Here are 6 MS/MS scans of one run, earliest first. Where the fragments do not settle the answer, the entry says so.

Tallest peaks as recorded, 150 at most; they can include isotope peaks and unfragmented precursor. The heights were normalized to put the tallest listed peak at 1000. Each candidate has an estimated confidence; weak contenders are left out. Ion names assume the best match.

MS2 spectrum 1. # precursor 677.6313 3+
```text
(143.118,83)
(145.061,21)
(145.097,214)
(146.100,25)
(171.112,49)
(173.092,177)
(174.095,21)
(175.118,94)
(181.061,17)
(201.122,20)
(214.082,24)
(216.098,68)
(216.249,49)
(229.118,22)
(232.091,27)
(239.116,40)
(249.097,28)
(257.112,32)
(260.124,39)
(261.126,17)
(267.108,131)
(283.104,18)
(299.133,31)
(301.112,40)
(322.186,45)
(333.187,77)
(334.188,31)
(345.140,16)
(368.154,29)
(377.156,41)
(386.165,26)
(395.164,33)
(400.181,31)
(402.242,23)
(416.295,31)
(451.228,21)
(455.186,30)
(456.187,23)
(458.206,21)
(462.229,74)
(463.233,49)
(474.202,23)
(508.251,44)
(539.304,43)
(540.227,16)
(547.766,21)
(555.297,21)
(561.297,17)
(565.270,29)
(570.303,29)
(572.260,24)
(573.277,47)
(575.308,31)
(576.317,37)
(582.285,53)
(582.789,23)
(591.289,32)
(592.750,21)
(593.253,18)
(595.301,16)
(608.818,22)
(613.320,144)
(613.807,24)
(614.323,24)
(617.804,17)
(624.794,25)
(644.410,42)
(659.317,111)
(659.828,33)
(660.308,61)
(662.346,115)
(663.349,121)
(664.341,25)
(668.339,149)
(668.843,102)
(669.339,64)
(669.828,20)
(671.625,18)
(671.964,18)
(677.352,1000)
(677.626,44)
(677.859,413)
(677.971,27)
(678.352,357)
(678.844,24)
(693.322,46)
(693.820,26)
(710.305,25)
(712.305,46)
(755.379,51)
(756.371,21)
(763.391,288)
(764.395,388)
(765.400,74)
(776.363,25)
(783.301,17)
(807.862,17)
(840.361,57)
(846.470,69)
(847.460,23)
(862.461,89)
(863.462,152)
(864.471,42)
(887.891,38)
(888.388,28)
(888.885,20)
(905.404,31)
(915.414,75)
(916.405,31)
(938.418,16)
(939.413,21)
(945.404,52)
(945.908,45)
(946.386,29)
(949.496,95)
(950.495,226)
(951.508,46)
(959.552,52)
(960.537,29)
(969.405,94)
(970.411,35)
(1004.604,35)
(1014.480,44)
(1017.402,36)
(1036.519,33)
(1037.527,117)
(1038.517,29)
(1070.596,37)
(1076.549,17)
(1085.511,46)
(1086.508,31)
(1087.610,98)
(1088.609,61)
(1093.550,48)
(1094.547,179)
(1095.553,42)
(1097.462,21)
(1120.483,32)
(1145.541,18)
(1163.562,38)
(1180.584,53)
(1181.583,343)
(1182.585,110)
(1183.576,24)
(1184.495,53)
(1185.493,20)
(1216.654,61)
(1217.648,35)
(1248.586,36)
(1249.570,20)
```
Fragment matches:
* 175.12 = y1 +R
* 402.24 = y3 +QV
* 539.30 = y4 +H
* 668.34 = y5 +E
* 755.38 = y6 +S
* 915.41 = y7 +C[Carbamidomethyl]
* 458.21 = y7^2
* 1014.48 = y8 +V
* 1085.51 = y9 +A
* 1248.59 = y10 +Y
* 624.79 = y10^2
* 693.32 = y11^2 +H
* 807.86 = y13^2 +TQ
* 887.89 = y14^2 +C[Carbamidomethyl]
* 945.40 = y15^2 +D
* 257.11 = b2 +[Acetyl]-VD
* 783.30 = b6
* 946.39 = b7 +Y
* 1017.40 = b8 +A
* 229.12 = a2
* 671.63 = p-H2O^3
* 677.63 = p^3
* 669.34 = y5 iso1
* 671.96 = p-H2O^3 iso1
* 693.82 = y11^2 iso1
* 888.39 = y14^2 iso1
* 888.89 = y14^2 iso2
* 945.91 = y15^2 iso1
* 1086.51 = y9 iso1
Plausible peptides: {"[Acetyl]-VDC[Carbamidomethyl]TQHYAVC[Carbamidomethyl]SEHQVR": "uncertain"}
Precursor neutral mass: 2029.872 Da

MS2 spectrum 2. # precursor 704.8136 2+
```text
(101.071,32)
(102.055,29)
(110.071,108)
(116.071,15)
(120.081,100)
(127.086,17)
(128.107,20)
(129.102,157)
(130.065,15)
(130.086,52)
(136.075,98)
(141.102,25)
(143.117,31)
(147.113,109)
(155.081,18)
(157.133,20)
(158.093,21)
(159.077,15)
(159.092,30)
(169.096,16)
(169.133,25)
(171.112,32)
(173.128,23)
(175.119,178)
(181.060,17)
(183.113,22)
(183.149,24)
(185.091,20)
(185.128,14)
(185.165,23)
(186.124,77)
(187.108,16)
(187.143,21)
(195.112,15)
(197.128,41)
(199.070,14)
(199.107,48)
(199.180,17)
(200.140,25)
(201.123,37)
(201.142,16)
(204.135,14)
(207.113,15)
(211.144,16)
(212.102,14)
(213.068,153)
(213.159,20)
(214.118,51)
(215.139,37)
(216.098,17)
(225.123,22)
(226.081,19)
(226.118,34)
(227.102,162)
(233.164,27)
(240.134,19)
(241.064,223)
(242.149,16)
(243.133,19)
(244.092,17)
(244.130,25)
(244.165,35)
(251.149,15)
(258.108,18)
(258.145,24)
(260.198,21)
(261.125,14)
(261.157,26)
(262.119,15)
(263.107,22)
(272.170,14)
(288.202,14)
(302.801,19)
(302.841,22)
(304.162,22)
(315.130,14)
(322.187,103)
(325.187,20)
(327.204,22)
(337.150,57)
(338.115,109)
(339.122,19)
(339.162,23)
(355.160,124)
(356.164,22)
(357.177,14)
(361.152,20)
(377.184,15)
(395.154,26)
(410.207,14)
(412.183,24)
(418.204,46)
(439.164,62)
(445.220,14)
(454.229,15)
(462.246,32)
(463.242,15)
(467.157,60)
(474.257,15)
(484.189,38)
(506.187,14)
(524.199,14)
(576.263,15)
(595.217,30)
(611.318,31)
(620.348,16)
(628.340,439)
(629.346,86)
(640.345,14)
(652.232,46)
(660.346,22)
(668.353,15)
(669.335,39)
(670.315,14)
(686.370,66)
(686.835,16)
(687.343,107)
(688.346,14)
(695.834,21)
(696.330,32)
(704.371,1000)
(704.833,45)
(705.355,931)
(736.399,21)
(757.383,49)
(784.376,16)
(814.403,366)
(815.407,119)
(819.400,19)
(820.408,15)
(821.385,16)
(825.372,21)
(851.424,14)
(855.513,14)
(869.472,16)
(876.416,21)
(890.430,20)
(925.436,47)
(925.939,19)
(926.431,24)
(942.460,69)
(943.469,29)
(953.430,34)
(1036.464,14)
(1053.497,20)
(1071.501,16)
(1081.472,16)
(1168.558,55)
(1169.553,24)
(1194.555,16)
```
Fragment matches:
* 175.12 = y1 +R
* 304.16 = y2 +E
* 418.20 = y3 +N
* 628.34 = y5 +PL
* 757.38 = y6 +E
* 814.40 = y7 +G
* 942.46 = y8 +Q
* 1071.50 = y9 +E
* 1168.56 = y10 +P
* 241.06 = b2 +C[Pyro-carbamidomethyl]P
* 338.12 = b3 +P
* 467.16 = b4 +E
* 595.22 = b5 +Q
* 652.23 = b6 +G
* 158.09 = y1-NH3
* 611.32 = y5-NH3
* 925.44 = y8-NH3
* 1053.50 = y9-H2O
* 576.26 = y10-NH3^2
* 213.07 = a2
* 439.16 = a4
* 315.13 = int EQG
* 325.19 = int PLN
* 337.15 = int PEQ-H2O
* 355.16 = int PEQ
* 357.18 = int LNE
* 412.18 = int PEQG
* 454.23 = int EPLN
* 101.07 = imm(Q)
* 102.06 = imm(E)
* 339.12 = b3 iso1
* 356.16 = int PEQ iso1
* 629.35 = y5 iso1
* 815.41 = y7 iso1
* 943.47 = y8 iso1
* 1169.55 = y10 iso1
Plausible peptides: {"C[Pyro-carbamidomethyl]PPEQGEPLNER": "favoured"}
Precursor neutral mass: 1407.613 Da

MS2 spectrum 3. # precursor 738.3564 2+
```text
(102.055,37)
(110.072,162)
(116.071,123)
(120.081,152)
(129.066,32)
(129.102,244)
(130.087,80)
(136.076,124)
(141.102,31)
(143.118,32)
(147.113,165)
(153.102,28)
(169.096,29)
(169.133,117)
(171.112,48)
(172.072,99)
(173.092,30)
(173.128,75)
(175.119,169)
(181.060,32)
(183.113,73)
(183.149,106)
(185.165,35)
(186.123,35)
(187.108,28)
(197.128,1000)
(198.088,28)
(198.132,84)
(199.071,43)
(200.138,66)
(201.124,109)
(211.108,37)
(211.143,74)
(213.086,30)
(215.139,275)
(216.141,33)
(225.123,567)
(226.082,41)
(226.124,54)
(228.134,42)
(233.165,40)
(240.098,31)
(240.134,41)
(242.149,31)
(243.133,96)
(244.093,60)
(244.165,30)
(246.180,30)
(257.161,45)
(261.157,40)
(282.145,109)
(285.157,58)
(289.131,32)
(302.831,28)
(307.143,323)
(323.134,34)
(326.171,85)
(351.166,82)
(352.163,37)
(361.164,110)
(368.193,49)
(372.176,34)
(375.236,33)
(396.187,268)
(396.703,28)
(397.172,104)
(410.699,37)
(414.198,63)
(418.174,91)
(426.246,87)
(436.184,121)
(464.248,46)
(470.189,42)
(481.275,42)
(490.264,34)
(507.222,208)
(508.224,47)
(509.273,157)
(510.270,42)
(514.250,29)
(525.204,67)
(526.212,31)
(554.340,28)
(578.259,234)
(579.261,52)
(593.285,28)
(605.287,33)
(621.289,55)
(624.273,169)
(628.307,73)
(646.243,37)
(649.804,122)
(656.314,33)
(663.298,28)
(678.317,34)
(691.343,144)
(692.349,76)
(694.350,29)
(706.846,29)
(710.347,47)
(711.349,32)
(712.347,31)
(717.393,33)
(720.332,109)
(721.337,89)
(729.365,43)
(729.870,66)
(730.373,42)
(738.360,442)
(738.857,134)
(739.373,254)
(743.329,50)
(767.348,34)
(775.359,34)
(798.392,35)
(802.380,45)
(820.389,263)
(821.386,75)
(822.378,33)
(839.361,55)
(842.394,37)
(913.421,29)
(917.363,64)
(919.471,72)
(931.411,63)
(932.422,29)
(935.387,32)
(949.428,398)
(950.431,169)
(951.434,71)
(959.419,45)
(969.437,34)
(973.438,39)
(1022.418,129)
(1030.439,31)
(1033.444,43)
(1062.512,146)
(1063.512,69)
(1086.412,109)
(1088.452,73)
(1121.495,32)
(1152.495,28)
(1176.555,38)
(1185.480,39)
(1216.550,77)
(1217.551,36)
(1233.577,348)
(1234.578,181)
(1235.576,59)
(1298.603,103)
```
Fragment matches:
* 147.11 = y1 +K
* 307.14 = y2 +C[Carbamidomethyl]
* 436.18 = y3 +E
* 507.22 = y4 +A
* 578.26 = y5 +A
* 691.34 = y6 +L
* 820.39 = y7 +E
* 410.70 = y7^2
* 949.43 = y8 +E
* 1062.51 = y9 +I
* 1176.56 = y10 +N
* 1233.58 = y11 +G
* 243.13 = b2 +[Acetyl]-TV
* 414.20 = b4 +GN
* 129.10 = y1-H2O
* 130.09 = y1-NH3
* 289.13 = y2-H2O
* 418.17 = y3-H2O
* 802.38 = y7-H2O
* 931.41 = y8-H2O
* 1216.55 = y11-NH3
* 225.12 = b2-H2O
* 282.15 = b3-H2O
* 396.19 = b4-H2O
* 397.17 = b4-NH3
* 509.27 = b5-H2O
* 116.07 = a1
* 215.14 = a2
* 738.36 = p^2
* 172.07 = int GN
* 200.14 = int NI-CO
* 228.13 = int NI
* 285.16 = int GNI
* 372.18 = int IEE
* 102.06 = imm(E)
* 216.14 = a2 iso1
* 226.12 = b2-H2O iso1
* 508.22 = y4 iso1
* 579.26 = y5 iso1
* 692.35 = y6 iso1
* 738.86 = p^2 iso1
* 821.39 = y7 iso1
* 932.42 = y8-H2O iso1
* 950.43 = y8 iso1
* 951.43 = y8 iso2
* 1063.51 = y9 iso1
* 1217.55 = y11-NH3 iso1
* 1234.58 = y11 iso1
* 1235.58 = y11 iso2
Plausible peptides: {"[Acetyl]-TVGNIEELAAEC[Carbamidomethyl]K": "uncertain"}
Precursor neutral mass: 1474.698 Da

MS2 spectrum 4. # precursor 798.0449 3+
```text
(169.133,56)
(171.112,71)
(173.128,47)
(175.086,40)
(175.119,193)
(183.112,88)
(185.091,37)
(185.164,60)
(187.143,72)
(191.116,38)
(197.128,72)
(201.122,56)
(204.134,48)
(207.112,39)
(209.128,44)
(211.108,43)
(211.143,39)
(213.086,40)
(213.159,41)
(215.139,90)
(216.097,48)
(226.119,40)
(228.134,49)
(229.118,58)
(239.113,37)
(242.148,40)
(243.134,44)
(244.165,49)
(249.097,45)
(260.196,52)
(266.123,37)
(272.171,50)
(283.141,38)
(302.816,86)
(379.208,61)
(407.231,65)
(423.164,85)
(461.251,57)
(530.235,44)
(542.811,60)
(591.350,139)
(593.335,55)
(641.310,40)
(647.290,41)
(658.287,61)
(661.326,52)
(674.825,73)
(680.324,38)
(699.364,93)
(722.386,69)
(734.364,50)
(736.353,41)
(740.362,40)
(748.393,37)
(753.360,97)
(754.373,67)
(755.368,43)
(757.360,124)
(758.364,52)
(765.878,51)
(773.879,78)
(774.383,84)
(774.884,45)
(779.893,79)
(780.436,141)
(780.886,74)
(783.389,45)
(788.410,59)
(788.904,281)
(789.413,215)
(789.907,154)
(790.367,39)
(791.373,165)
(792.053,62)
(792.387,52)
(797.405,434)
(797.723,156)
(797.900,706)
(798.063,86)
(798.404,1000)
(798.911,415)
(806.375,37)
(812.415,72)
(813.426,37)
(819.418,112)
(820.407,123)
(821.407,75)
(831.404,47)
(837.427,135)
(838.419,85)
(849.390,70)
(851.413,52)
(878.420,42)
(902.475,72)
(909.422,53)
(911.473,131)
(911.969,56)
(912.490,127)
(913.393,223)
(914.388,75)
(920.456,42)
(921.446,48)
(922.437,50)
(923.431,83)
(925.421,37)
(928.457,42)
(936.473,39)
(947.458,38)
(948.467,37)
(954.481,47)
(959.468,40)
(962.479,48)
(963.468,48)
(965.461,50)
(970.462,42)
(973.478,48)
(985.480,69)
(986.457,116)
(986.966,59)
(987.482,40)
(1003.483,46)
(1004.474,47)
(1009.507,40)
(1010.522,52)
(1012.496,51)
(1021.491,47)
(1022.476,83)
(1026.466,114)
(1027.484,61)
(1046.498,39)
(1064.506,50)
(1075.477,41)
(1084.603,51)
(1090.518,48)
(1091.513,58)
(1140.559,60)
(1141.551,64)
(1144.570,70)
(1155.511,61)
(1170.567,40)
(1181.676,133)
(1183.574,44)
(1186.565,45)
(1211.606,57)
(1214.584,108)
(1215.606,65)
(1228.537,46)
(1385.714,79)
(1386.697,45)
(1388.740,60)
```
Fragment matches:
* 260.20 = y2 +LK
* 407.23 = y3 +M[Oxidation]
* 593.34 = y5 +SV
* 753.36 = y6 +C[Carbamidomethyl]
* 913.39 = y7 +C[Carbamidomethyl]
* 1026.47 = y8 +L
* 1155.51 = y9 +E
* 266.12 = b2 +QH
* 379.21 = b3 +L
* 837.43 = b7
* 849.39 = y7-CH4SO
* 962.48 = y8-CH4SO
* 249.10 = b2-NH3
* 461.25 = b4-NH3
* 819.42 = b7-H2O
* 820.41 = b7-NH3
* 1004.47 = b9-NH3
* 1091.51 = b10-NH3
* 821.41 = b7-NH3 iso1
* 914.39 = y7 iso1
Plausible peptides: {"QHLVLMDPSSQELC[Carbamidomethyl]C[Carbamidomethyl]SVM[Oxidation]LK with an M+1 precursor": "secure"}
Molecular formula: C99H167N27O33S4 | Precursor neutral mass: 2391.113 Da (M+1 peak) | Order not fixed by the main ion series: Q1-H2, V4-D7, P8-Q11, S16-V17, L19-K20

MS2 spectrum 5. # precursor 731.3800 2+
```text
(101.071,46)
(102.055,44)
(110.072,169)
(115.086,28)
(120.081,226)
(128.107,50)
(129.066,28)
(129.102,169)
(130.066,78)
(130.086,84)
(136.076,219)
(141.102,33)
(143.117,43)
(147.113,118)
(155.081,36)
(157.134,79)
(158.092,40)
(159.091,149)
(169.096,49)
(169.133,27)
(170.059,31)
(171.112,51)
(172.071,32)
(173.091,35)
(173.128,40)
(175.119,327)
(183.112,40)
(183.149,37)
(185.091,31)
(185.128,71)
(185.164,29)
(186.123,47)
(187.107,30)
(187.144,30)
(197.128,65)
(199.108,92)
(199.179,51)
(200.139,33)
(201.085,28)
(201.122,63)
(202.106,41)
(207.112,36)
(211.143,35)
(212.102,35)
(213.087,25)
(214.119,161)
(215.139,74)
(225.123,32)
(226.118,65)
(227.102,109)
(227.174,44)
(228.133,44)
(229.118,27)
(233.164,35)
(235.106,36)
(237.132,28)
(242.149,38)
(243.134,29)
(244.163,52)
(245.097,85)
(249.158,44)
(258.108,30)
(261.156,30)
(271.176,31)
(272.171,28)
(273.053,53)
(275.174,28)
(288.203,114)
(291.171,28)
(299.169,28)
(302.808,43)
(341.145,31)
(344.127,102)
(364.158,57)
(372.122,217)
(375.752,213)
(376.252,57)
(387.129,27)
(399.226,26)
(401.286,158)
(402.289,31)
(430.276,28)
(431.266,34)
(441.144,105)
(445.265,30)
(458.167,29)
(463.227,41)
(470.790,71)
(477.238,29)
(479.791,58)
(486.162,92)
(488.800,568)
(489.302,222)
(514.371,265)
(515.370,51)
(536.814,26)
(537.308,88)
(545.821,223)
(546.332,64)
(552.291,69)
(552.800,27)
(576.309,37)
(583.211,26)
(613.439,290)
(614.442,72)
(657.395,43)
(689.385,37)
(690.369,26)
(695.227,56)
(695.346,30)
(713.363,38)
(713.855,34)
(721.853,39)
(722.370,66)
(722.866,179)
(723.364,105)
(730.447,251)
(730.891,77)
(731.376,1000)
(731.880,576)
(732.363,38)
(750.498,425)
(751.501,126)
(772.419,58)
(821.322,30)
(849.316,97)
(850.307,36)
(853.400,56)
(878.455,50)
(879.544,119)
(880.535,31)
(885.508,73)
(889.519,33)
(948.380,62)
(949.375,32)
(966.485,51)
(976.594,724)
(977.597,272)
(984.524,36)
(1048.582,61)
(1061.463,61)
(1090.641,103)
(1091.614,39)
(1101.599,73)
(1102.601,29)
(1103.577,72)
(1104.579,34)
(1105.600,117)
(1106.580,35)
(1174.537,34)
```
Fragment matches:
* 175.12 = y1 +R
* 288.20 = y2 +L
* 401.29 = y3 +L
* 514.37 = y4 +I
* 613.44 = y5 +V
* 750.50 = y6 +H
* 375.75 = y6^2
* 879.54 = y7 +E
* 976.59 = y8 +P
* 488.80 = y8^2
* 1090.64 = y9 +N
* 545.82 = y9^2
* 273.05 = b2 +C[Pyro-carbamidomethyl]E
* 372.12 = b3 +V
* 486.16 = b4 +N
* 583.21 = b5 +P
* 849.32 = b7 +EH
* 948.38 = b8 +V
* 1061.46 = b9 +I
* 158.09 = y1-NH3
* 271.18 = y2-NH3
* 431.27 = y7-H2O^2
* 479.79 = y8-H2O^2
* 536.81 = y9-H2O^2
* 537.31 = y9-NH3^2
* 695.23 = b6-NH3
* 344.13 = a3
* 458.17 = a4
* 821.32 = a7
* 722.37 = p-H2O^2
* 722.87 = p-NH3^2
* 731.38 = p^2
* 186.12 = int VN-CO
* 199.11 = int PE-CO
* 199.18 = int IL-CO
* 201.12 = int EV-CO
* 212.10 = int NP
* 214.12 = int VN
* 227.10 = int PE
* 227.17 = int IL
* 229.12 = int EV
* 237.13 = int HV
* 341.15 = int NPE
* 364.16 = int PEH
* 463.23 = int PEHV
* 102.06 = imm(E)
* 110.07 = imm(H)
* 376.25 = y6^2 iso1
* 402.29 = y3 iso1
* 489.30 = y8^2 iso1
* 515.37 = y4 iso1
* 614.44 = y5 iso1
* 723.36 = p-NH3^2 iso1
* 731.88 = p^2 iso1
* 751.50 = y6 iso1
* 977.60 = y8 iso1
Plausible peptides: {"C[Pyro-carbamidomethyl]EVNPEHVILLR": "favoured"}
Precursor neutral mass: 1460.745 Da

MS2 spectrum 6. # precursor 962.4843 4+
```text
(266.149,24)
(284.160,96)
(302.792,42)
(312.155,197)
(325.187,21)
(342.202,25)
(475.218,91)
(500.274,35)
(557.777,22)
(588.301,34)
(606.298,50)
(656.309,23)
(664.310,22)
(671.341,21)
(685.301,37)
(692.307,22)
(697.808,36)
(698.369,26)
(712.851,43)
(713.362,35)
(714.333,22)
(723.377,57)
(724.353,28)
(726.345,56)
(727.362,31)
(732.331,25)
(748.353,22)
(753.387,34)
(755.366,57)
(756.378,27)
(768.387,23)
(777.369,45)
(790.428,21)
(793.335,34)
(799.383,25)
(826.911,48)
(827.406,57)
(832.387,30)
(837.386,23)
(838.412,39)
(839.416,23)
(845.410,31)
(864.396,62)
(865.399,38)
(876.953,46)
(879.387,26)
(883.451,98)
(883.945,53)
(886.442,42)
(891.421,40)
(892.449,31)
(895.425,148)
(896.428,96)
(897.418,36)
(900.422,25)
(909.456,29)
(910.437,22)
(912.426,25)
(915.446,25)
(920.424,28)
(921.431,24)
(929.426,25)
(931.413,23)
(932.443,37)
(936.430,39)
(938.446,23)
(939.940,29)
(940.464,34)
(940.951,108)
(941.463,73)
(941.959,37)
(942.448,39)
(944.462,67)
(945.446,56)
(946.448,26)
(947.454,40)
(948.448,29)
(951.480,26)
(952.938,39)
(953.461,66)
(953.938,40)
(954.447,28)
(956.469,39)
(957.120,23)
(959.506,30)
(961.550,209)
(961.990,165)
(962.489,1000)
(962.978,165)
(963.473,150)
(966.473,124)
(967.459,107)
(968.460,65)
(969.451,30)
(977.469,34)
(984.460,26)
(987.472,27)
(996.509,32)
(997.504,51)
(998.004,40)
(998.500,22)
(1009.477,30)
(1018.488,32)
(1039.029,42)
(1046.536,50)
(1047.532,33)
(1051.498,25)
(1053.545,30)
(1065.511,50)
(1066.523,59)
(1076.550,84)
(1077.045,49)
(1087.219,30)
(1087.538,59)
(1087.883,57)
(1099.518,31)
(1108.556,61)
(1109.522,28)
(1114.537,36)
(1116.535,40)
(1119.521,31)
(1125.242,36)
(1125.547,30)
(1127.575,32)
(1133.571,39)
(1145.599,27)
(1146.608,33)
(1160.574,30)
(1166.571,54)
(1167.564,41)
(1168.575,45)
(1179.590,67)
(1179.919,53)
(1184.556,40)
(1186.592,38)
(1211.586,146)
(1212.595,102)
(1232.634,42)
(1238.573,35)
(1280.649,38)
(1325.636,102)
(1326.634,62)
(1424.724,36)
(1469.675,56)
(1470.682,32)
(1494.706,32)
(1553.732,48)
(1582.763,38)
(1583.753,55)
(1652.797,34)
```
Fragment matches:
* 692.31 = y6
* 864.40 = y8 +AT
* 977.47 = y9 +L
* 1114.54 = y10 +H
* 557.78 = y10^2
* 1211.59 = y11 +P
* 606.30 = y11^2
* 1325.64 = y12 +N
* 1424.72 = y13 +V
* 712.85 = y13^2
* 1553.73 = y14 +E
* 777.37 = y14^2
* 1652.80 = y15 +V
* 826.91 = y15^2
* 883.45 = y16^2 +L
* 940.95 = y17^2 +D
* 997.50 = y18^2 +L
* 1076.55 = y20^2 +SA
* 1053.55 = y29^3
* 1087.22 = y30^3 +T
* 312.16 = b3 +[Delta:H(2)C(2)]-EGV
* 475.22 = b4 +Y
* 588.30 = b5 +I
* 947.45 = b8 +TEE
* 656.31 = b11^2 +IHN
* 1469.68 = b13 +TG
* 1582.76 = b14 +L
* 932.44 = y17-NH3^2
* 671.34 = b6-H2O
* 929.43 = b8-H2O
* 1179.59 = b10-H2O
* 726.35 = b13-H2O^2
* 284.16 = a3
* 962.49 = p^4
* 342.20 = int LDL
* 827.41 = y15^2 iso1
* 865.40 = y8 iso1
* 883.95 = y16^2 iso1
* 998.00 = y18^2 iso1
* 998.50 = y18^2 iso2
* 1077.05 = y20^2 iso1
* 1212.60 = y11 iso1
* 1326.63 = y12 iso1
* 1470.68 = b13 iso1
Plausible peptides: {"[Delta:H(2)C(2)]-EGVYITEEIHNTGLLSALDLVEVNPHLATSEEEAK": "probable"}
Precursor neutral mass: 3845.908 Da | Order not fixed by the main ion series: E1-V3, I9-N11, T12-G13, S16-A17, A28-T29, S30-K35

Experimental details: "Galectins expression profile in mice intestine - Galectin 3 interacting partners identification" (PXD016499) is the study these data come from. The sample material stems from Mus musculus. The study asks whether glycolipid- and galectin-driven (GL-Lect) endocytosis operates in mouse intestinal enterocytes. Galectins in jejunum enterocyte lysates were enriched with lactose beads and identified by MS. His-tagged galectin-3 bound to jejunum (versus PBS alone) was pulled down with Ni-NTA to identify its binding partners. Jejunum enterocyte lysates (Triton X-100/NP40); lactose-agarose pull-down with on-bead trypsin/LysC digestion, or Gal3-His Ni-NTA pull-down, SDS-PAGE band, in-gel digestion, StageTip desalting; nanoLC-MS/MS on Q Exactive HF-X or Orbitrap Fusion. Sample details: strain: C57BL/6; material: jejunum enterocytes. Protease for the digest: trypsin. Precursor fragmentation: HCD.